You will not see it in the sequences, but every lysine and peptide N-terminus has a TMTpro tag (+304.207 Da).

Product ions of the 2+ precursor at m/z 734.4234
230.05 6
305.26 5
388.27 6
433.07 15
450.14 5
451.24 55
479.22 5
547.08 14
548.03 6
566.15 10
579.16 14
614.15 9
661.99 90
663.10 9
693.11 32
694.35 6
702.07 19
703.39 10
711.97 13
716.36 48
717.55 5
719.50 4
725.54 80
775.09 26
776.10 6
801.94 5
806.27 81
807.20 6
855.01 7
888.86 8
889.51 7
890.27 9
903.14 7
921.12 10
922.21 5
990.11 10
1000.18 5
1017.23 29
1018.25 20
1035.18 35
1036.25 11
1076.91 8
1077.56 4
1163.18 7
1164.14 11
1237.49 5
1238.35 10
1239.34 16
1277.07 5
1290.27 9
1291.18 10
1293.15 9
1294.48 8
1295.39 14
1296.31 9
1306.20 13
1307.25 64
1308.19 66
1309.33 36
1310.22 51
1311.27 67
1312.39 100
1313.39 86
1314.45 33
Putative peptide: QNDINQK, high, 99%
Modifications: only the fixed ones
Calculated monoisotopic mass: 1466.8338 Da
Measured neutral mass: 1466.832 Da
Order not fixed by the main ion series: none
Fragment ions: 433.07 -> b1 | 451.24 -> y1 | 547.08 -> b2 | 548.03 -> b2 13C | 579.16 -> y2 | 661.99 -> b3 | 663.10 -> b3 13C | 693.11 -> y3 | 725.54 -> prec-H2O++ | 775.09 -> b4 | 776.10 -> b4 13C | 806.27 -> y4 | 807.20 -> y4 13C | 903.14 -> y5-H2O | 921.12 -> y5 | 922.21 -> y5 13C | 1000.18 -> b6-NH3 | 1017.23 -> b6 | 1018.25 -> b6 13C | 1035.18 -> y6 | 1036.25 -> y6 13C

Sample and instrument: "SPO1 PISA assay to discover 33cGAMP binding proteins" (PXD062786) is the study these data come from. Derived from Bacillus phage SPO1. Sample conditions: material: phage-infected cell lysate; extract: soluble protein after heat treatment (PISA); multiplexed conditions: buffer control, 3′3′-cGAMP 200 µM, 3′3′-cGG 200 µM; heat gradient 48–58 °C. Cleaved with trypsin. Which instrument and fragmentation? Orbitrap Eclipse and CID. Expect fragment mass errors of up to 0.5 m/z.